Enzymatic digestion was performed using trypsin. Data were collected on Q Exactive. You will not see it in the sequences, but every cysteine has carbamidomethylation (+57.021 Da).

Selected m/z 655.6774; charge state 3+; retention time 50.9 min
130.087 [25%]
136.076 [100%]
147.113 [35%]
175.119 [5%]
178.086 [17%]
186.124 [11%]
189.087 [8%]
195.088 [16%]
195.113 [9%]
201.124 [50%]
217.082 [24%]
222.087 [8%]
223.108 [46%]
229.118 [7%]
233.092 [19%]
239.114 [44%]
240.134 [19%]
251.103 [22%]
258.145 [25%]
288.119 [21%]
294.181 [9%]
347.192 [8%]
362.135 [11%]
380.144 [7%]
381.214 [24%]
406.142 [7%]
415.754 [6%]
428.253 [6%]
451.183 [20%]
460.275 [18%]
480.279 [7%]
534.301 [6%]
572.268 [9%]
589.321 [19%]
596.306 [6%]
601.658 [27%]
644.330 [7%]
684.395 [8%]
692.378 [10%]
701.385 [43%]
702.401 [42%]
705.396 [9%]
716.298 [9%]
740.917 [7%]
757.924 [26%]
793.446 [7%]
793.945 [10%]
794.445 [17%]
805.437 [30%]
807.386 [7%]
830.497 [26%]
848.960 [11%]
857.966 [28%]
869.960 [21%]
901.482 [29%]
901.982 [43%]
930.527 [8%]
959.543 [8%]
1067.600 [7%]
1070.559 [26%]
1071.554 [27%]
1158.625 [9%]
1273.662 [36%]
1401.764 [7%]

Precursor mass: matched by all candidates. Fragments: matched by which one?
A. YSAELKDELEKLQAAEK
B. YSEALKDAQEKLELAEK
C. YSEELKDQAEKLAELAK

Candidate B. The counts of b and y ions that match are 12 for A, 21 for B and 7 for C.

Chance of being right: 99%
Peak identities:
- y1-NH3+, 130.087
- immonium Y, 136.076
- y1+, 147.113
- int(SE-CO), 189.087
- int(SE), 217.082
- a2+, 223.108
- b2-H2O+, 233.092
- b2+, 251.103
- y2-H2O+, 258.145
- int(SEA), 288.119
- y3+, 347.192
- b3-H2O+, 362.135
- b3+, 380.144
- y7++, 415.754
- int(ALKD), 428.253
- b4+, 451.183
- y4+, 460.275
- y8++, 480.279
- y5+, 589.321
- y6-H2O+, 684.395
- y12-H2O++, 692.378
- y12++, 701.385
- y6+, 702.401
- y13++, 757.924
- y14++, 793.446
- y14++ 13C, 793.945
- y14++ 13C2, 794.445
- b7+, 807.386
- y7+, 830.497
- y15-H2O++, 848.960
- y15++, 857.966
- y16++, 901.482
- y16++ 13C, 901.982
- y8+, 959.543
- y9-NH3+, 1070.559
- y9-NH3+ 13C, 1071.554
- y10+, 1158.625
- y11+, 1273.662
- y12+, 1401.764